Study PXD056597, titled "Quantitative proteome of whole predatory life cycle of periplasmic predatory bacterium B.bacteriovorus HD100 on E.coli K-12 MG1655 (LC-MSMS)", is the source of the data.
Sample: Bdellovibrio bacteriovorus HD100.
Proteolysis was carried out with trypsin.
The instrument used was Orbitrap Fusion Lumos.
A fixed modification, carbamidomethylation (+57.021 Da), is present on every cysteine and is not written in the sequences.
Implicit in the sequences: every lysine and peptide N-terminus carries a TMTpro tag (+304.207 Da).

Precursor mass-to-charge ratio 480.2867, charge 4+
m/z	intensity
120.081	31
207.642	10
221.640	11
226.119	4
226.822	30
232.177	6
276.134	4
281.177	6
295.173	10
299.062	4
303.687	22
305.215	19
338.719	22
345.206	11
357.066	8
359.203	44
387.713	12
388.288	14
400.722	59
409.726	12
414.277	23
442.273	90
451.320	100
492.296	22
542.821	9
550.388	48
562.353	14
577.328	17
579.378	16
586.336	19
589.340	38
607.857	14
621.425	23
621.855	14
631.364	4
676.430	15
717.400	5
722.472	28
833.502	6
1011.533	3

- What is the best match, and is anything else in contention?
  MDKTSAPQK (0.99)

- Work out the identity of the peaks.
  y(1) +K at 451.320; y(2) +Q at 579.378; y(3) +P at 676.430; y(3)²⁺ at 338.719; b(3)²⁺ +MDK at 492.296; b(4)²⁺ +T at 542.821; b(5)²⁺ +S at 586.336; b(6)²⁺ +A at 621.855; y(2)-NH3 at 562.353; b(5)-H2O²⁺ at 577.328; intact tag at 305.215